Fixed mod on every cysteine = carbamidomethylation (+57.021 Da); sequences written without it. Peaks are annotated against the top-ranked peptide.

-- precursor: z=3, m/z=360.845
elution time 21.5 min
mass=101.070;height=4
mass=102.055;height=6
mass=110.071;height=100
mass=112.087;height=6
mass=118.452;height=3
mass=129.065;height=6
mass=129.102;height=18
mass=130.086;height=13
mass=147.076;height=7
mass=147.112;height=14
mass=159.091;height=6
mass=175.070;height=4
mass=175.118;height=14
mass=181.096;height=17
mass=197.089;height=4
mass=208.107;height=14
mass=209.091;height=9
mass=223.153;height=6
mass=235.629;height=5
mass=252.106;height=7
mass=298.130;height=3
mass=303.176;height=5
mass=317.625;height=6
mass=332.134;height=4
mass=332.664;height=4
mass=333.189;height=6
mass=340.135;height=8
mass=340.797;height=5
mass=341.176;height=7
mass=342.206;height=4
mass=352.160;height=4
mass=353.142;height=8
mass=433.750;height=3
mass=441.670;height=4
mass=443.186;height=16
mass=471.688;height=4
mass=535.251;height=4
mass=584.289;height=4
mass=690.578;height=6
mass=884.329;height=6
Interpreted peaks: 147.11 -> y1, 333.19 -> y2, 235.63 -> y3(2+), 584.29 -> y4, 341.18 -> y5(2+), 129.10 -> y1-H2O, 130.09 -> y1-NH3, 332.66 -> y5-NH3(2+), 208.11 -> b2-H2O, 209.09 -> b2-NH3, 101.07 -> a1, 147.08 -> SS-CO internal, 175.07 -> SS internal, 252.11 -> NH internal, 110.07 -> imm(H), 159.09 -> imm(W)
Best match: QPSSPNHWK
Conf.: confident
Modifications: none | Chemical formula: C48H69N15O14 | Calculated mass: 1079.5148 Da | Intensity explained: 60% | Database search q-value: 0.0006

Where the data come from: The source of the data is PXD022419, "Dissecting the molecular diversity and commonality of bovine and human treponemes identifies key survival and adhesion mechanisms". Conditions of this sample: material: cell pellet. The protease used was trypsin. Which instrument? Q Exactive.